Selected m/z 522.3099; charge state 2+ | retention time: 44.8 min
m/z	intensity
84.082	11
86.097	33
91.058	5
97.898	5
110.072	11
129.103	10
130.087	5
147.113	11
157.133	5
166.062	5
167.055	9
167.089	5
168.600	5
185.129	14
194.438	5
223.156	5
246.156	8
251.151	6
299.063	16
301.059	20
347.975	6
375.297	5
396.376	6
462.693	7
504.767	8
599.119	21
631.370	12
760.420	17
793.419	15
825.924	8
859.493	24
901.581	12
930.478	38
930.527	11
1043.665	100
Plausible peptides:
1) IAVEGLDAKK, 99%
PTMs: none
Mass error: +2.9 ppm
Backbone bonds with an ion: 4 of 9
Precursor neutral mass: 1042.605 Da
Marked peaks:
imm K-NH3	84.082
imm L/I	86.097
y1-H2O+	129.103
y1-NH3+	130.087
y1+	147.113
a2+	157.133
b2+	185.129
y7+	760.420
y8+	859.493
y9+	930.527

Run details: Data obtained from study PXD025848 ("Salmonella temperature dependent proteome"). The biological material was derived from Salmonella enterica subsp. enterica serovar Typhimurium str. 14028S. Sample conditions: strain: 14028s (NCTC 12023); genotype: wild type; material: whole cell lysate; treatment: growth temperature 20 °C; medium: LB medium. Digested with trypsin. Analysis was carried out on Q Exactive.